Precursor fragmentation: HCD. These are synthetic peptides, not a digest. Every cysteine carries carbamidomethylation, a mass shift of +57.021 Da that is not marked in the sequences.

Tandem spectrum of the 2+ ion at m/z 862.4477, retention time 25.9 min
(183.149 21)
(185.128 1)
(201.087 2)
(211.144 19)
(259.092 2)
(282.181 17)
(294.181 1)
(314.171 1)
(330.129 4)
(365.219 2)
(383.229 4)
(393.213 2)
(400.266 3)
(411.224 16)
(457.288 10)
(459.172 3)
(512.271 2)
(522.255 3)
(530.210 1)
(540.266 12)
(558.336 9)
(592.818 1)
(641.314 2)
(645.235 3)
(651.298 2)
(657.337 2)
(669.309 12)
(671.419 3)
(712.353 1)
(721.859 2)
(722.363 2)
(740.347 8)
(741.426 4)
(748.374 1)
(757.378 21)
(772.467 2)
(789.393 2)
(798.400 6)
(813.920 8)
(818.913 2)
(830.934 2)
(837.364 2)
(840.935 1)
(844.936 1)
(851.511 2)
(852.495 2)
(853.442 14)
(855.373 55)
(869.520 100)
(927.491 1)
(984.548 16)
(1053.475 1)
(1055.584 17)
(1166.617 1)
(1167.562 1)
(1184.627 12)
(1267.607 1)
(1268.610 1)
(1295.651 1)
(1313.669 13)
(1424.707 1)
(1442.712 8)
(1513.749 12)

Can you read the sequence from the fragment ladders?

A precursor at m/z 862.4477 with charge 2+ means a neutral mass of 1722.881 Da.

The y-ion series, read from the C-terminus, with a start of 19.018 (water plus a proton):
y(n) 400.266: +381.248 = residues not identified by this step
y(n) 457.288: +57.022 = G
y(n) 558.336: +101.048 = T
y(n) 671.419: +113.083 = L/I
y(n) 772.467: +101.048 = T
y(n) 869.520: +97.053 = P
y(n) 984.548: +115.028 = D
y(n) 1055.584: +71.036 = A
y(n) 1184.627: +129.043 = E
y(n) 1313.669: +129.042 = E
y(n) 1442.712: +129.043 = E
y(n) 1513.749: +71.037 = A
Step from the final y ion to the whole peptide (MH+): 210.14 = a gap consistent with L/I + P

In the b series, reading runs from the N-terminus and begins at a proton (1.007):
b2 211.144: +210.137 = a gap consistent with L/I + P
b3 282.181: +71.037 = A
b4 411.224: +129.043 = E
b5 540.266: +129.042 = E
b6 669.309: +129.043 = E
b7 740.347: +71.038 = A
b8 855.373: +115.026 = D
b10 1053.475: +198.102 = a gap consistent with P + T
b12 1267.607: +214.132 = a gap consistent with L/I + T

Reading, N- to C-terminus: (210.137 Da)AEEEADPTLTG(381.248 Da) (unresolved stretches are given as masses). L stands for leucine or isoleucine, which have the same mass.

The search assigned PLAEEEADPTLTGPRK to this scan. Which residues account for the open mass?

- PL: calculated 210.137, observed 210.137
- PRK: calculated 381.249, observed 381.248
Its calculated mass is 1722.879 Da, and the precursor gives 1722.881.

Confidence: 99%
Peak annotations: [(400.266, "y3"), (457.288, "y4"), (558.336, "y5"), (671.419, "y6"), (772.467, "y7"), (869.520, "y8"), (984.548, "y9"), (1055.584, "y10"), (1184.627, "y11"), (592.818, "y11++"), (1313.669, "y12"), (657.337, "y12++"), (1442.712, "y13"), (721.859, "y13++"), (1513.749, "y14"), (757.378, "y14++"), (813.920, "y15++"), (211.144, "b2"), (282.181, "b3"), (411.224, "b4"), (540.266, "b5"), (669.309, "b6"), (740.347, "b7"), (855.373, "b8"), (1053.475, "b10"), (1267.607, "b12"), (789.393, "b15++"), (851.511, "y8-H2O"), (852.495, "y8-NH3"), (1166.617, "y11-H2O"), (1295.651, "y12-H2O"), (1424.707, "y13-H2O"), (748.374, "y14-H2O++"), (393.213, "b4-H2O"), (522.255, "b5-H2O"), (651.298, "b6-H2O"), (837.364, "b8-H2O"), (183.149, "a2"), (383.229, "a4"), (512.271, "a5"), (641.314, "a6"), (712.353, "a7"), (853.442, "precursor-H2O++"), (185.128, "internal LA"), (201.087, "internal AE"), (259.092, "internal EE"), (314.171, "internal LAE"), (330.129, "internal AEE"), (459.172, "internal AEEE"), (722.363, "y13++ M+1"), (1268.610, "b12 M+1")]